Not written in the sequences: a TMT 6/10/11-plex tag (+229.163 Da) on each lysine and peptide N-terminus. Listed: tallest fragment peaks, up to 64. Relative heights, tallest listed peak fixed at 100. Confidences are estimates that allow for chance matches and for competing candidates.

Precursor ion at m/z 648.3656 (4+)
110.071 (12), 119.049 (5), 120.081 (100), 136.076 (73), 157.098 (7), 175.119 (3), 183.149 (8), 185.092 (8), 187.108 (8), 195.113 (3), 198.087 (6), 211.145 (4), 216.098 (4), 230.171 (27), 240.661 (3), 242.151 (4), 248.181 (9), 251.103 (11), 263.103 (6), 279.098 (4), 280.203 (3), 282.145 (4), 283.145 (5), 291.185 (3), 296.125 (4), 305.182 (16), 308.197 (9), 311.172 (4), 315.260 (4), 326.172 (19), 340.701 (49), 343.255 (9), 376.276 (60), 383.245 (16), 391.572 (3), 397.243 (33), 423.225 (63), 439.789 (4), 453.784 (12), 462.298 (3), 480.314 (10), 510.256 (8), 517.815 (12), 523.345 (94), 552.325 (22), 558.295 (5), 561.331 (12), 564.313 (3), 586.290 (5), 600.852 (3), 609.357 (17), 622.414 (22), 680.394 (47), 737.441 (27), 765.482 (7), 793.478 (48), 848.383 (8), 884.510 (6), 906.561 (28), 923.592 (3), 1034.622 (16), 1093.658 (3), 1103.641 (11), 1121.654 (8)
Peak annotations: 376.276 y1 +K; 523.345 y2 +F; 622.414 y3 +V; 737.441 y4 +D; 884.510 y5 +F; 343.255 b1 +I; 480.314 b2 +H; 240.661 b2++; 609.357 b3 +E; 305.182 b3++; 680.394 b4 +A; 340.701 b4++; 793.478 b5 +I; 397.243 b5++; 906.561 b6 +I; 453.784 b6++; 1034.622 b7 +Q; 517.815 b7++; 1121.654 b8 +S; 561.331 b8++; 1103.641 b8-H2O; 552.325 b8-H2O++; 600.852 b9-H2O++; 315.260 a1; 765.482 a5; 1093.658 a8; 157.098 int(SP-CO); 183.149 int(PI-CO); 185.092 int(SP); 195.113 int(PP); 198.087 int(QS-H2O); 211.145 int(PI); 216.098 int(QS); 242.151 int(IQ); 251.103 int(DY-CO); 263.103 int(FD); 279.098 int(DY); 282.145 int(SPP); 308.197 int(PPI); 326.172 int(PID); 423.225 int(PPID); 586.290 int(PPIDY); 110.071 H immonium; 120.081 F immonium; 136.076 Y immonium; 230.171 tag ion
Putative peptide: IHEAIIQSPPIDYFDVFK [0.99]
Chemical formula: C118[13C]8H190N24[15N]2O32 | Calculated monoisotopic mass: 2589.4249 Da | Mass error: +3.3 ppm | Backbone bonds with an ion: 13 of 17 | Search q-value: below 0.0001 | Protein match: Damage-control phosphatase ARMT1 (ARMT1, Q9H993) | Location: 124-141

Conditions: organism=Homo sapiens. Sample conditions: strain: HUDEP2; material: cells; mixed conditions: wild type and HBB knockout. The digestion used trypsin. Tandem mass spectra were obtained on LTQ Orbitrap by means of HCD fragmentation.